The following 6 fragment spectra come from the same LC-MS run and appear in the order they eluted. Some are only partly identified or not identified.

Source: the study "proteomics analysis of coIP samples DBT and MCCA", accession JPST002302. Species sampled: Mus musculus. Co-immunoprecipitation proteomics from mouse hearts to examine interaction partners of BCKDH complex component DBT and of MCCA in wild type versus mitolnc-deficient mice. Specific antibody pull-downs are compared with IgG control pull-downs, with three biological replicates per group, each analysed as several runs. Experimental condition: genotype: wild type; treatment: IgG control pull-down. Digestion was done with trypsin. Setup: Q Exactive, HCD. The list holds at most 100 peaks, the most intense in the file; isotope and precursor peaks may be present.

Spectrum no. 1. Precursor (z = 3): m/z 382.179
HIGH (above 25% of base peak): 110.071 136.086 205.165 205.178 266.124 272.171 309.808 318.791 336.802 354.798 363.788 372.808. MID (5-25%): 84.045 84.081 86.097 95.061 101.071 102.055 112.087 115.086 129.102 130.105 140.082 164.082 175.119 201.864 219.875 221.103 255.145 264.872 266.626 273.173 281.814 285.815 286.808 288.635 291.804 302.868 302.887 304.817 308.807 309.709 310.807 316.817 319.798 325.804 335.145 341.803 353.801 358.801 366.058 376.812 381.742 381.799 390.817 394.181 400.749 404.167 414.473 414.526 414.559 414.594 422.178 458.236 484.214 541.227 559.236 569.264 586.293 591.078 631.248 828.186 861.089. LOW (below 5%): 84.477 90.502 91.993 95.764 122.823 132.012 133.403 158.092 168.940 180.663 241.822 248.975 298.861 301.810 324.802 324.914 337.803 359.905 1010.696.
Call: (+26)-HGNSHQGEPR
Probability: 0.90
Modifications: an acetaldehyde adduct on the N-terminus
Calculated monoisotopic mass: 1143.5170 Da
Ions assigned: [(175.119, "y(1)"), (272.171, "y(2)"), (458.236, "y(4)"), (586.293, "y(5)"), (164.082, "b(1)"), (221.103, "b(2)"), (335.145, "b(3)"), (422.178, "b(4)"), (559.236, "b(5)"), (158.092, "y(1)-NH3"), (255.145, "y(2)-NH3"), (569.264, "y(5)-NH3"), (404.167, "b(4)-H2O"), (541.227, "b(5)-H2O"), (136.086, "a(1)"), (394.181, "a(4)"), (84.045, "Imm-E-H2O"), (101.071, "Imm-Q"), (102.055, "Imm-E"), (110.071, "Imm-H"), (112.087, "Imm-R-NH3"), (273.173, "y(2) isotope")]

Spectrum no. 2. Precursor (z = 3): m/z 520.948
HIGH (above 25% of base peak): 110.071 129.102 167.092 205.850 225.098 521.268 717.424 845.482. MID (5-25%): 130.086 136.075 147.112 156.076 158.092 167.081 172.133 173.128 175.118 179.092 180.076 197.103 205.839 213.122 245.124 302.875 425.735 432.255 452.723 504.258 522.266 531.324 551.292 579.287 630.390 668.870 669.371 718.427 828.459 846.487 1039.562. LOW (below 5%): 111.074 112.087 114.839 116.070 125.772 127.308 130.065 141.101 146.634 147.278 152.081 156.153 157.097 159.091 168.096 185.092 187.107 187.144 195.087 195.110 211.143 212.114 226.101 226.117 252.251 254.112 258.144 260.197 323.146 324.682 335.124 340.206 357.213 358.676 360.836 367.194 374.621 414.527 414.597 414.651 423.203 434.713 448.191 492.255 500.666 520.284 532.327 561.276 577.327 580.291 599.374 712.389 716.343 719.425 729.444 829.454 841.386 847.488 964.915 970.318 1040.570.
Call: HSPSIH(cam)QSVVAVSR
Probability: 0.40
Ions assigned: [(175.118, "y(1)"), (432.255, "y(4)"), (531.324, "y(5)"), (630.390, "y(6)"), (717.424, "y(7)"), (845.482, "y(8)"), (1039.562, "y(9)"), (668.870, "y(12)^2"), (712.389, "y(13)^2"), (225.098, "b(2)"), (716.343, "b(6)"), (358.676, "b(6)^2"), (158.092, "y(1)-NH3"), (245.124, "y(2)-NH3"), (828.459, "y(8)-NH3"), (504.258, "b(5)-H2O"), (197.103, "a(2)"), (157.097, "internal SP-CO"), (167.081, "internal SP-H2O"), (185.092, "internal SP"), (187.107, "internal SV"), (258.144, "internal AVS"), (323.146, "internal H(cam)Q"), (357.213, "internal SVVA"), (492.255, "internal PSIH(cam)"), (110.071, "Imm-H"), (112.087, "Imm-R-NH3"), (111.074, "Imm-H isotope"), (226.101, "b(2) isotope"), (532.327, "y(5) isotope"), (669.371, "y(12)^2 isotope"), (718.427, "y(7) isotope"), (719.425, "y(7) 2nd isotope"), (846.487, "y(8) isotope"), (847.488, "y(8) 2nd isotope"), (1040.570, "y(9) isotope")]

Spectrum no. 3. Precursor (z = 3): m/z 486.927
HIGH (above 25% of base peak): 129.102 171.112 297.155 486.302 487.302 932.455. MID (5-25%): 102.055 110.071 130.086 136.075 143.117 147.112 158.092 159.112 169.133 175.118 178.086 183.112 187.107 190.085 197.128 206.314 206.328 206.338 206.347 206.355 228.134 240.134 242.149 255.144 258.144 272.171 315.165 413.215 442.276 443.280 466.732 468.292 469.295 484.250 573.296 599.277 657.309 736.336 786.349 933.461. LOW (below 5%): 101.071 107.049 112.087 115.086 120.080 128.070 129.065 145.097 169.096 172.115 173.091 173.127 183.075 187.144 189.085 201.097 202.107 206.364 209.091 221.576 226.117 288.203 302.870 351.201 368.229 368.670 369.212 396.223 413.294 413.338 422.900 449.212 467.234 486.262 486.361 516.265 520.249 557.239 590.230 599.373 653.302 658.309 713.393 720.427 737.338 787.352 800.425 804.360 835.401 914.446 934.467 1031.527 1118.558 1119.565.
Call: IGAVSVPVHN(deam)AHEK
Probability: 0.99
Modifications: deamidation on N10
Elemental formula: C64H103N19O20
Calculated monoisotopic mass: 1457.7627 Da
Ions assigned: [(147.112, "y(1)"), (413.215, "y(3)"), (484.250, "y(4)"), (599.277, "y(5)"), (736.336, "y(6)"), (368.670, "y(6)^2"), (835.401, "y(7)"), (932.455, "y(8)"), (466.732, "y(8)^2"), (1031.527, "y(9)"), (516.265, "y(9)^2"), (1118.558, "y(10)"), (171.112, "b(2)"), (242.149, "b(3)"), (129.102, "y(1)-H2O"), (130.086, "y(1)-NH3"), (258.144, "y(2)-H2O"), (914.446, "y(8)-H2O"), (143.117, "a(2)"), (228.134, "internal GAV"), (315.165, "internal GAVS"), (449.212, "internal PVHN(deam)"), (520.249, "internal PVHN(deam)A"), (657.309, "internal PVHN(deam)AH"), (102.055, "Imm-E"), (110.071, "Imm-H"), (172.115, "b(2) isotope"), (467.234, "y(8)^2 isotope"), (658.309, "internal PVHN(deam)AH isotope"), (737.338, "y(6) isotope"), (933.461, "y(8) isotope"), (934.467, "y(8) 2nd isotope"), (1119.565, "y(10) isotope")]

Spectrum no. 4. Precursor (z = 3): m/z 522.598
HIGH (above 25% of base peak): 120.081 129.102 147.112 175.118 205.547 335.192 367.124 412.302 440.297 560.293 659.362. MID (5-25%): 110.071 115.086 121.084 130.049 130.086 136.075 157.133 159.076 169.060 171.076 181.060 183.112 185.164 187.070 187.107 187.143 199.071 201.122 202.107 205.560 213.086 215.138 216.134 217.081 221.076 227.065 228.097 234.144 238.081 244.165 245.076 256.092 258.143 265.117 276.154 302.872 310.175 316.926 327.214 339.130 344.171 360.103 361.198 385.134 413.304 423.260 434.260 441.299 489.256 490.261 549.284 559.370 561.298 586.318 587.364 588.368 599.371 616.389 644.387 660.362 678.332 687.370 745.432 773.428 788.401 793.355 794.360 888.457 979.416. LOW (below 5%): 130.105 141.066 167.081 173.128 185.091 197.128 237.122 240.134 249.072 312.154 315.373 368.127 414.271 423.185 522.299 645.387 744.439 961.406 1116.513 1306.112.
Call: RIGIFGQ(deam)DEDVTSK
Probability: 0.99
Modifications: deamidation on Q7
Elemental formula: C67H108N18O25
Calculated monoisotopic mass: 1564.7733 Da
Ions assigned: [(147.112, "y(1)"), (234.144, "y(2)"), (335.192, "y(3)"), (434.260, "y(4)"), (549.284, "y(5)"), (678.332, "y(6)"), (793.355, "y(7)"), (979.416, "y(9)"), (327.214, "b(3)"), (440.297, "b(4)"), (587.364, "b(5)"), (644.387, "b(6)"), (773.428, "b(7)"), (888.457, "b(8)"), (129.102, "y(1)-H2O"), (130.086, "y(1)-NH3"), (216.134, "y(2)-H2O"), (961.406, "y(9)-H2O"), (412.302, "a(4)"), (559.370, "a(5)"), (616.389, "a(6)"), (745.432, "a(7)"), (360.103, "internal DED"), (120.081, "Imm-F"), (121.084, "Imm-F isotope"), (130.105, "y(1)-H2O isotope"), (413.304, "a(4) isotope"), (441.299, "b(4) isotope"), (588.368, "b(5) isotope"), (645.387, "b(6) isotope"), (794.360, "y(7) isotope")]

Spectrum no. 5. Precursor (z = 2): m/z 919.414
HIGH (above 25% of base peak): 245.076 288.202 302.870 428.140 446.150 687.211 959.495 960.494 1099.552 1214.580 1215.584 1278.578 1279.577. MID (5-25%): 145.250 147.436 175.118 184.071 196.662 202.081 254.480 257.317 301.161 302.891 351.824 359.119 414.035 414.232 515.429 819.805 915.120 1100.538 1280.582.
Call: DENSIN(deam)GM(ox)PNMTVELR selected as M+1
Probability: 0.90
Modifications: deamidation on N6 and oxidation on M8
Elemental formula: C73H121N21O30S2
Calculated monoisotopic mass: 1835.8030 Da
Ions assigned: [(175.118, "y(1)"), (288.202, "y(2)"), (959.495, "y(8)"), (1278.578, "y(11)"), (245.076, "b(2)"), (359.119, "b(3)"), (446.150, "b(4)"), (1099.552, "y(10)-CH4SO"), (1214.580, "y(11)-CH4SO"), (428.140, "b(4)-H2O"), (184.071, "internal NS-H2O"), (202.081, "internal NS"), (960.494, "y(8) isotope"), (1215.584, "y(11)-CH4SO isotope"), (1279.577, "y(11) isotope"), (1280.582, "y(11) 2nd isotope")]

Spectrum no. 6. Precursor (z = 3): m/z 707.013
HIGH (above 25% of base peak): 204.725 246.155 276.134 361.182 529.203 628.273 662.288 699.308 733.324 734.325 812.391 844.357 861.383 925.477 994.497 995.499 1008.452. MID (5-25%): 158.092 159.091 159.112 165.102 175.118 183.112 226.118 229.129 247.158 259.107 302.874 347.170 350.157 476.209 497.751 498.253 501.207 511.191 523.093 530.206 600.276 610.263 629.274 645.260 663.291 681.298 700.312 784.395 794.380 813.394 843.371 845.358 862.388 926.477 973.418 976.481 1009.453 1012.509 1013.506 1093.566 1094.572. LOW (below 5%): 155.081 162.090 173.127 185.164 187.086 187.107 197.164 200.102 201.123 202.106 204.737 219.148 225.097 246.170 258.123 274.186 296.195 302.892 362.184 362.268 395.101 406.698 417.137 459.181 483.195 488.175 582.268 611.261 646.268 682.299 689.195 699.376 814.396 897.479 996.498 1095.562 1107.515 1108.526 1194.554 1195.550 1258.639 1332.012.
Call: (ac)-FSDHVALLSVFQAWDDAR
Probability: 0.85
Modifications: acetylation on the N-terminus
Elemental formula: C97H139N25O29
Calculated monoisotopic mass: 2118.0171 Da
Ions assigned: [(175.118, "y(1)"), (246.155, "y(2)"), (361.182, "y(3)"), (476.209, "y(4)"), (662.288, "y(5)"), (733.324, "y(6)"), (861.383, "y(7)"), (1008.452, "y(8)"), (1107.515, "y(9)"), (1194.554, "y(10)"), (529.203, "b(4)"), (628.273, "b(5)"), (699.308, "b(6)"), (350.157, "b(6)^2"), (812.391, "b(7)"), (406.698, "b(7)^2"), (925.477, "b(8)"), (1012.509, "b(9)"), (1258.639, "b(11)"), (158.092, "y(1)-NH3"), (229.129, "y(2)-NH3"), (459.181, "y(4)-NH3"), (645.260, "y(5)-NH3"), (843.371, "y(7)-H2O"), (844.357, "y(7)-NH3"), (259.107, "b(2)-H2O"), (511.191, "b(4)-H2O"), (610.263, "b(5)-H2O"), (681.298, "b(6)-H2O"), (794.380, "b(7)-H2O"), (994.497, "b(9)-H2O"), (497.751, "b(9)-H2O^2"), (1093.566, "b(10)-H2O"), (162.090, "a(1)"), (501.207, "a(4)"), (600.276, "a(5)"), (784.395, "a(7)"), (897.479, "a(8)"), (159.112, "internal SV-CO"), (173.127, "internal LS-CO"), (183.112, "internal LS-H2O"), (187.107, "internal SV"), (200.102, "internal QA"), (201.123, "internal LS"), (258.123, "internal AW"), (276.134, "internal FQ"), (347.170, "internal FQA"), (417.137, "internal WDD"), (488.175, "internal AWDD"), (159.091, "Imm-W"), (247.158, "y(2) isotope"), (362.184, "y(3) isotope"), (498.253, "b(9)-H2O^2 isotope"), (530.206, "b(4) isotope"), (611.261, "b(5)-H2O isotope"), (629.274, "b(5) isotope"), (646.268, "y(5)-NH3 isotope"), (663.291, "y(5) isotope"), (682.299, "b(6)-H2O isotope"), (700.312, "b(6) isotope"), (734.325, "y(6) isotope"), (813.394, "b(7) isotope"), (814.396, "b(7) 2nd isotope"), (845.358, "y(7)-NH3 isotope"), (862.388, "y(7) isotope"), (926.477, "b(8) isotope"), (995.499, "b(9)-H2O isotope"), (996.498, "b(9)-H2O 2nd isotope"), (1009.453, "y(8) isotope"), (1013.506, "b(9) isotope"), (1094.572, "b(10)-H2O isotope"), (1108.526, "y(9) isotope"), (1195.550, "y(10) isotope")]